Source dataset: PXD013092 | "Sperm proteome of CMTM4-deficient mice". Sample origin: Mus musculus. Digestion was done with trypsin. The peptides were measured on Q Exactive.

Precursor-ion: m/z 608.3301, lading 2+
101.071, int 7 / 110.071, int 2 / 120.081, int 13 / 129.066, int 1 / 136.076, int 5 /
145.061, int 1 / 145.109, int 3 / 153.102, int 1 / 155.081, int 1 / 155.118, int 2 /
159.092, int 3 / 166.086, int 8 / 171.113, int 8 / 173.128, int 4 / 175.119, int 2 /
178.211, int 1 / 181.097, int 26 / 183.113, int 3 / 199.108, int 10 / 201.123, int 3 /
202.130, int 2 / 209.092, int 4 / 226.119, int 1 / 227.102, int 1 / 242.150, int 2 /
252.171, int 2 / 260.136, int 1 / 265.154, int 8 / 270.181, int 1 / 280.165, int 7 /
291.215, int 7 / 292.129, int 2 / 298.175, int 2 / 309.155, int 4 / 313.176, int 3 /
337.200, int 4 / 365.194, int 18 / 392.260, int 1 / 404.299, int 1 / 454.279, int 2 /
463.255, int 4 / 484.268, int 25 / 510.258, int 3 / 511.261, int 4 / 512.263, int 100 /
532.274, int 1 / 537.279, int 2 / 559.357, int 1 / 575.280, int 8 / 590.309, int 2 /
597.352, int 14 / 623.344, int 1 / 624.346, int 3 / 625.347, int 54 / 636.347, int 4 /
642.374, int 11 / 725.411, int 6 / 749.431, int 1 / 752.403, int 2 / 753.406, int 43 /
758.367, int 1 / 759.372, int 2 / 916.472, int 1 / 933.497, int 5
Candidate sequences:
1. [+144.1021]-GYFIQPTVF | very high
Mods: an iTRAQ 4-plex tag on the N-terminus | Calculated monoisotopic mass: 1214.6457 Da | Precursor mass error: -0.1 ppm | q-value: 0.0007 | Residues the ladder does not order: P6-T7
Assignments:
| m/z | ion |
|---|---|
| 101.071 | immonium Q |
| 120.081 | immonium F |
| 136.076 | immonium Y |
| 145.109 | tag ion |
| 166.086 | y1 |
| 171.113 | int PT-CO |
| 173.128 | int TV-CO |
| 181.097 | int PT-H2O |
| 183.113 | int TV-H2O |
| 199.108 | int PT |
| 201.123 | int TV |
| 202.130 | b1 |
| 226.119 | int QP |
| 242.150 | int IQ |
| 265.154 | y2 |
| 280.165 | int PTV-H2O |
| 298.175 | int PTV |
| 337.200 | a2 |
| 365.194 | b2 |
| 463.255 | y4 |
| 484.268 | a3 |
| 512.263 | b3 |
| 597.352 | a4 |
| 625.347 | b4 |
| 725.411 | a5 |
| 753.406 | b5 |
| 933.497 | b7-H2O |